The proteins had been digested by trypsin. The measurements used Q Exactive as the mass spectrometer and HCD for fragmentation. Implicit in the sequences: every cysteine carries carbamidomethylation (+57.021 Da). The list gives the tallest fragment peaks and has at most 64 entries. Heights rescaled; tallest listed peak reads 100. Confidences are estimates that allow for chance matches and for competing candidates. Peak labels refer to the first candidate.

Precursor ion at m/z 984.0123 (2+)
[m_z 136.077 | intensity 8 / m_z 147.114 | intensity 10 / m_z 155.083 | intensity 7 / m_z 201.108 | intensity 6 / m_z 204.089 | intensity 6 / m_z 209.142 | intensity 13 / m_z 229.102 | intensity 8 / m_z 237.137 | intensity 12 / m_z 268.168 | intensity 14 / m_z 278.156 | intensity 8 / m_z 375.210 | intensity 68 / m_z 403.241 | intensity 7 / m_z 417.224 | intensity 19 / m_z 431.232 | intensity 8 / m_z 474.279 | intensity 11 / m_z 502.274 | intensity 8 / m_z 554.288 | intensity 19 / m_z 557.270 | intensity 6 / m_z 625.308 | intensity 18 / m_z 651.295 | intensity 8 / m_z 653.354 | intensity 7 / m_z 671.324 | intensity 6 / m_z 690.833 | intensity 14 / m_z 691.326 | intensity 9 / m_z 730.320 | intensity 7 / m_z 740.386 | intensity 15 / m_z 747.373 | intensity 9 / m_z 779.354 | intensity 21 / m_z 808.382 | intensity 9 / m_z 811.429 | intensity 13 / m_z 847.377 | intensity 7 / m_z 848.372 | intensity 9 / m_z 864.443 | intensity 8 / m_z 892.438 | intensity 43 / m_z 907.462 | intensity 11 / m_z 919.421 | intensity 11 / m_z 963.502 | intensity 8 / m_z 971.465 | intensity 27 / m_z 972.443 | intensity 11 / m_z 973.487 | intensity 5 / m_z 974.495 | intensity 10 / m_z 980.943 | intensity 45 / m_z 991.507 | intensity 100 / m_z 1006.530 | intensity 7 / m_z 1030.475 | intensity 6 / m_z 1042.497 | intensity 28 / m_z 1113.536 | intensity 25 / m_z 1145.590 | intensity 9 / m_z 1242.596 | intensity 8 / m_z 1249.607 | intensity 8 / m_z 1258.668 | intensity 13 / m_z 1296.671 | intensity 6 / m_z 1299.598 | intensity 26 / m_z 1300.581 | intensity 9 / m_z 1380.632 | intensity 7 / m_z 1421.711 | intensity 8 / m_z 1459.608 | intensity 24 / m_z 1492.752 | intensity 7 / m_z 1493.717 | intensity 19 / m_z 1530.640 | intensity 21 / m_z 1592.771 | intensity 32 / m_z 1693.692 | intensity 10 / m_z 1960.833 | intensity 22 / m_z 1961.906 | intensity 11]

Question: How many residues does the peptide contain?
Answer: Number of residues: 16.

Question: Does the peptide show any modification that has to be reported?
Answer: None to report.

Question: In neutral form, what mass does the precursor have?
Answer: The m/z less the proton mass (1.00728), all multiplied by 2, is 1966.010 Da.

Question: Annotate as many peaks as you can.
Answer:
- 147.114: y(1)
- 278.156: y(2)
- 375.210: y(3)
- 474.279: y(4)
- 671.324: b(5)
- 808.382: b(6)
- 907.462: b(7)
- 1006.530: b(8)
- 1249.607: b(10)
- 625.308: b(10)++
- 1380.632: b(11)
- 690.833: b(11)++
- 1493.717: b(12)
- 747.373: b(12)++
- 136.077: Imm-Y

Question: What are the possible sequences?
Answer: LYEQHHVVQDMLVPMK
Estimated probability: 0.99
Likely interfering peptide: HVNGQDQIVPGLYACGEAACASVHGANR, 3+, precursor 984.47. Ions: b(2) 237.137, y(4) 417.224, y(5) 554.288, b(6) 651.295, y(6) 653.354, y(7) 740.386, b(7) 779.354, y(8) 811.429, b(8) 892.438, b(9) 991.507, y(10) 1042.497, y(11) 1113.536, b(12) 1258.668, y(13) 1299.598